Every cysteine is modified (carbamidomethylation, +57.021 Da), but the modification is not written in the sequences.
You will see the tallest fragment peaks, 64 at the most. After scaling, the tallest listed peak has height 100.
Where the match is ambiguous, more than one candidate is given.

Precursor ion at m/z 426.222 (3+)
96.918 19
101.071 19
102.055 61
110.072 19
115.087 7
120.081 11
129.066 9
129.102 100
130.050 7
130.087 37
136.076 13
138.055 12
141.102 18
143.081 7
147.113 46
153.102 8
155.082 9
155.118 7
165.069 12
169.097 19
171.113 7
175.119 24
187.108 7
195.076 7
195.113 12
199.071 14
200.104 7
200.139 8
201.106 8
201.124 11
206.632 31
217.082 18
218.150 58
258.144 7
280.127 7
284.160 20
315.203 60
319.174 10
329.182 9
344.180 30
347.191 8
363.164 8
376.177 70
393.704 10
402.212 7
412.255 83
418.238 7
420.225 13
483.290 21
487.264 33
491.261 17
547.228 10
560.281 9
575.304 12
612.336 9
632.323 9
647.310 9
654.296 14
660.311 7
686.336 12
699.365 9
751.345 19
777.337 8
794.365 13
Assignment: KYQASSEAPPAK
Certainty: very strong, 99%
Modified residues: none; Chemical formula: C56H89N15O19; Share of listed intensity explained: 55%; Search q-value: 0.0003; From protein: ATP-dependent DNA helicase DDX31 (DDX31, Q9H8H2); Location: 138-149; Protein's organism: Homo sapiens; Residues whose order the peaks leave open: K1-Q3
Annotation: [(129.102, "y1-H2O"), (412.255, "y4"), (102.055, "imm. E"), (315.203, "y3"), (218.150, "y2"), (147.113, "y1"), (130.087, "y1-NH3"), (206.632, "y4(2+)"), (483.290, "y5"), (101.071, "imm. Q"), (491.261, "b4"), (420.225, "b3"), (794.365, "b7"), (136.076, "imm. Y"), (201.124, "y2-NH3"), (393.704, "y8(2+)"), (612.336, "y6"), (560.281, "b5-H2O"), (699.365, "y7"), (647.310, "b6-H2O"), (363.164, "internal-YQA"), (200.139, "y2-H2O"), (777.337, "b7-NH3"), (402.212, "b3-H2O")]

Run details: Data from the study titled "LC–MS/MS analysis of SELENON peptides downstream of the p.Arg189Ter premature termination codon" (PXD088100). Material from Homo sapiens was analysed. The study tests whether the SELENON p.Arg189Ter nonsense variant undergoes translational readthrough by looking for peptides downstream of the premature stop codon. HEK293 cells expressing wild-type or R189* SELENON, grown with sodium selenite, were analysed as whole-cell lysates and as FLAG immunoprecipitates, one run each. Conditions of this sample: strain: HEK293; material: cultured cells; genotype: expressing SELENON R189* nonsense variant (FLAG-tagged); treatment: sodium selenite; dose: 1 µM; extract: FLAG immunoprecipitation, gel-separated. The protease here was trypsin. Spectra were acquired by HCD fragmentation; the instrument was Q Exactive.